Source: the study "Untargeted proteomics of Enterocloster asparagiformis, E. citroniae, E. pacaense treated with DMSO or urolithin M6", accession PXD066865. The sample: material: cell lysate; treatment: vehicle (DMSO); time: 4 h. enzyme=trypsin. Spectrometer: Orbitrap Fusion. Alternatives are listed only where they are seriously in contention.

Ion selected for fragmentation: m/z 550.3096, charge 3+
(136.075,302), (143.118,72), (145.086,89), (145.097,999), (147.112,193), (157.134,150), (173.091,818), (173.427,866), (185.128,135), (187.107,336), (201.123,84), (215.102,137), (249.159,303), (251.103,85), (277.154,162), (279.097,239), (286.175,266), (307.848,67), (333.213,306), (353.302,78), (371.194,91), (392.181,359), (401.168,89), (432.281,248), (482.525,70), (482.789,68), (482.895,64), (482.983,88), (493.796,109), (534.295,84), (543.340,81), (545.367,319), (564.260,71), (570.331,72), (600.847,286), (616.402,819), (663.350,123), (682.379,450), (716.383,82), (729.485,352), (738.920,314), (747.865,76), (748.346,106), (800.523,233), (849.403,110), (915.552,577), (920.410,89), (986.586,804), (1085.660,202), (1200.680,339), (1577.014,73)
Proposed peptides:
#1 TALYDVADAIALVK[+58.0055]K (prob. 70%)
Identified fragments: 136.075 is immonium Y; 145.097 is a2; 147.112 is y1; 157.134 is internal AL-28; 173.091 is b2; 185.128 is internal AL; 187.107 is internal DV-28; 215.102 is internal DV; 249.159 is internal LY-28; 251.103 is internal YD-28; 277.154 is internal LY; 279.097 is internal YD; 286.175 is b3; 333.213 is y2; 371.194 is internal ADAI; 392.181 is internal LYD; 401.168 is internal DVAD; 432.281 is y3; 493.796 is y9^2; 545.367 is y4; 564.260 is b5; 600.847 is y11^2; 616.402 is y5; 682.379 is y12^2; 729.485 is y6; 738.920 is y13^2; 800.523 is y7; 849.403 is b8; 915.552 is y8; 986.586 is y9; 1085.660 is y10; 1200.680 is y11